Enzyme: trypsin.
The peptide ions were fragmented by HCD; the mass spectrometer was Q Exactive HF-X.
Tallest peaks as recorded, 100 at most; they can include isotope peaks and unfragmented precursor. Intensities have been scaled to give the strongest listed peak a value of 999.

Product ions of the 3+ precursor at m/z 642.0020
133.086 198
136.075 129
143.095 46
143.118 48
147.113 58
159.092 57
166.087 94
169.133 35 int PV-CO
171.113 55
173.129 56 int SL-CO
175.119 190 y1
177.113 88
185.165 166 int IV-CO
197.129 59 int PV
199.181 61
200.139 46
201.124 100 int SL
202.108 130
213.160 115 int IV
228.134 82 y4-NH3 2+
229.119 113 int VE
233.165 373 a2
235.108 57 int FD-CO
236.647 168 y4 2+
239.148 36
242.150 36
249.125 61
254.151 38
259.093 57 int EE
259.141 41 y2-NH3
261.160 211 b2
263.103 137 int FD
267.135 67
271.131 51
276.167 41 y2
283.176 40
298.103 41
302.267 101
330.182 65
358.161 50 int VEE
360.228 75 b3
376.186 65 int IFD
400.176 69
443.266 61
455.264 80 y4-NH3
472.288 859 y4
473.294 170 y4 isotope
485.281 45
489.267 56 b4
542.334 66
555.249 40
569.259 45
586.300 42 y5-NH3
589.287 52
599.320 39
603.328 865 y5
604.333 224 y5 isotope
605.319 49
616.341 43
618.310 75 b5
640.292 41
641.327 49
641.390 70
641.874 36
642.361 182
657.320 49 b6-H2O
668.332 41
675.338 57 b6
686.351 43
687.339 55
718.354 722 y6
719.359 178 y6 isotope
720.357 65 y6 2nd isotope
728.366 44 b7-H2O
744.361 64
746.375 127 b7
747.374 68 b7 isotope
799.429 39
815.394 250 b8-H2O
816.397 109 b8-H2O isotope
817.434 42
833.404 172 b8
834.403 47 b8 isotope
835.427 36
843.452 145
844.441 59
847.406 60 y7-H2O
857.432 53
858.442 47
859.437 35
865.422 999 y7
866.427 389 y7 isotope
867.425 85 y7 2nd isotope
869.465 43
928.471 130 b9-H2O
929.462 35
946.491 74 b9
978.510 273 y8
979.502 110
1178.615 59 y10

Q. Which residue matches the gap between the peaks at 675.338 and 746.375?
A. The spacing comes out at 71.037. That corresponds to alanine (A), residue mass 71.037.

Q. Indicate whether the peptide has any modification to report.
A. No, nothing to report.

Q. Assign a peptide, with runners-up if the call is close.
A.
1. FIVEEGASLIFDMPVTR, very strong, 99%

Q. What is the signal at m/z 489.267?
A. The peak at m/z 489.267 is the ion b4, which here means the first 4 residues (FIVE), charge 1+.

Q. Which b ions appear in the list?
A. b2, b3, b4, b5, b6, b7, b8 and b9.

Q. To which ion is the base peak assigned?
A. What appears at m/z 865.422 is y7, namely the last 7 residues (FDMPVTR), charge 1+.